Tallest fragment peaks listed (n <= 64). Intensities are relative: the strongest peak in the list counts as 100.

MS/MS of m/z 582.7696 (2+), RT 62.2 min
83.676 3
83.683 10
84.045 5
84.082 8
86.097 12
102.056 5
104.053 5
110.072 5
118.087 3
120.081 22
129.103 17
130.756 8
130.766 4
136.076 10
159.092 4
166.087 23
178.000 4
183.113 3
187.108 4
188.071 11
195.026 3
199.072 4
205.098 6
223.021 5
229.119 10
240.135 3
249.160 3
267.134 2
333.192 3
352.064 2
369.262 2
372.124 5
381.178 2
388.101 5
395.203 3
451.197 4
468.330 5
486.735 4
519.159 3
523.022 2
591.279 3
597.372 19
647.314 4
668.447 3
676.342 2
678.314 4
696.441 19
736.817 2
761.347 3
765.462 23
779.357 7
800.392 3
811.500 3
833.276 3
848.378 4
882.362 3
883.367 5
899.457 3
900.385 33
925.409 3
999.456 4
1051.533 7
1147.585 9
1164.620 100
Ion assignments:
166.087,y1
395.203,b3
900.385,b7
999.456,b8
240.135,b2-H2O
882.362,b7-H2O
883.367,b7-NH3
84.045,immonium E-H2O
84.082,immonium K-NH3
102.056,immonium E
110.072,immonium H
120.081,immonium F
Assignment: KEHFQDDVF
Confidence: 0.90
Chemical formula: C53H73N13O17
Monoisotopic mass: 1163.5247 Da
Error: -0.1 ppm
Backbone bonds with an ion: 3 of 8
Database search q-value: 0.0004
Protein match: Nicotinamide phosphoribosyltransferase (NAMPT, P43490)

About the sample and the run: In terms of species, the sample is from Homo sapiens. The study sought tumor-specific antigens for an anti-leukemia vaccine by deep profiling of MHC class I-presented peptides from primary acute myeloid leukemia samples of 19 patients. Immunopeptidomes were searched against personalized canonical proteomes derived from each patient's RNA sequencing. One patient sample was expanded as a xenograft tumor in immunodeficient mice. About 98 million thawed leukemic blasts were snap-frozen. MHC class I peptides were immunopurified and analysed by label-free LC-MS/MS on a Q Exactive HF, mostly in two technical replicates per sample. The sample: material: xenograft tumor from NSG mouse; clinical group: acute myeloid leukemia; extract: MHC class I peptides. A protease was not used on the sample before the peptides were measured. Measurements were performed with Q Exactive HF as the instrument.